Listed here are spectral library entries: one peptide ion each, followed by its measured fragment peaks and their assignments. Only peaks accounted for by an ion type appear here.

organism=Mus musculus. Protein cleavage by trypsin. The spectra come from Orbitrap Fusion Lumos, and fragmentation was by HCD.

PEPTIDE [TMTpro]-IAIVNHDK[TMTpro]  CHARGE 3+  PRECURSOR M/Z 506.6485
• [602.420, 1.00] b(3)
• [489.336, 0.99] b(2)
• [566.348, 0.84] y(2)
• [451.320, 0.65] y(1)
• [110.071, 0.56] imm. H
• [701.489, 0.43] b(4)
• [418.299, 0.43] b(1)
• [352.207, 0.42] y(3)++
• [815.533, 0.40] b(5)
• [305.215, 0.27] whole tag
• [703.407, 0.26] y(3)
• [500.973, 0.23] precursor-NH3+++
• [817.450, 0.19] y(4)
• [574.426, 0.13] a(3)
• [390.304, 0.12] a(1)
• [409.228, 0.11] y(4)++
• [253.093, 0.10] HD internal
• [400.715, 0.09] y(4)-NH3++
• [916.518, 0.08] y(5)
• [534.313, 0.08] b(7)++
• [252.110, 0.08] NH internal
• [800.424, 0.06] y(4)-NH3
• [550.823, 0.06] y(7)++
• [787.537, 0.05] a(5)
• [525.799, 0.05] b(7)-NH3++
• [450.249, 0.04] y(5)-NH3++
• [458.763, 0.04] y(5)++
• [899.490, 0.04] y(5)-NH3
• [224.114, 0.04] NH-CO internal
• [367.136, 0.04] NHD internal
Certainty: almost certain, 99%

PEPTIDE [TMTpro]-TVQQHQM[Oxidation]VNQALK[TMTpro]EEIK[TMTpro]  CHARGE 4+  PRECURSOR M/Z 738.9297
• [761.450, 1.00] b(4)
• [451.320, 0.93] y(1)
• [110.071, 0.85] imm. H
• [513.789, 0.79] b(6)++
• [633.387, 0.71] b(3)
• [784.492, 0.60] y(8)++ iso1
• [305.215, 0.59] whole tag
• [449.757, 0.57] b(5)++
• [505.331, 0.52] b(2)
• [822.491, 0.52] y(4)
• [783.992, 0.50] y(8)++
• [564.404, 0.41] y(2)
• [898.508, 0.39] b(5)
• [693.449, 0.38] y(3)
• [406.262, 0.32] b(1)
• [627.900, 0.31] y(5)++
• [684.442, 0.30] y(6)++
• [733.458, 0.30] a(4)
• [719.960, 0.28] y(7)++
Certainty: highly likely, 90%

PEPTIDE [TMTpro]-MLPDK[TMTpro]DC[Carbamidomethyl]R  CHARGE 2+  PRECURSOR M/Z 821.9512
• [335.149, 1.00] y(2)
• [882.478, 0.41] y(4)
• [436.255, 0.34] b(1)
• [1094.553, 0.28] y(6)
• [549.338, 0.25] b(2)
• [1308.746, 0.15] b(6)
• [305.215, 0.13] whole tag
• [813.438, 0.13] precursor-NH3++
• [761.418, 0.10] b(4)
• [1207.649, 0.08] y(7)
• [408.261, 0.07] a(1)
• [175.119, 0.07] y(1)
Certainty: almost certain, 99%

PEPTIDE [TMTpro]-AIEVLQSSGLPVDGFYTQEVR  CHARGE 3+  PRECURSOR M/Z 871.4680
• [717.448, 1.00] b(4)
• [1310.639, 0.97] y(11)
• [618.379, 0.57] b(3)
• [999.490, 0.53] y(8)
• [830.533, 0.47] b(5)
• [1114.521, 0.36] y(9)
• [169.134, 0.17] PV-CO internal
• [376.251, 0.15] b(1)
• [795.401, 0.12] y(6)
• [958.592, 0.12] b(6)
• [242.150, 0.12] LQ internal
• [1213.587, 0.11] y(10)
• [312.156, 0.10] PVD internal
• [175.119, 0.10] y(1)
• [489.334, 0.10] b(2)
• [274.188, 0.10] y(2)
• [632.336, 0.09] y(5)
• [1171.668, 0.09] b(9)-H2O
• [1189.678, 0.09] b(9)
• [101.071, 0.07] imm. Q
• [197.129, 0.06] PV internal
• [689.454, 0.05] a(4)
• [1480.743, 0.05] y(13)
• [198.087, 0.05] QS-H2O internal
• [216.098, 0.05] QS internal
• [1302.762, 0.04] b(10)
Certainty: almost certain, 99%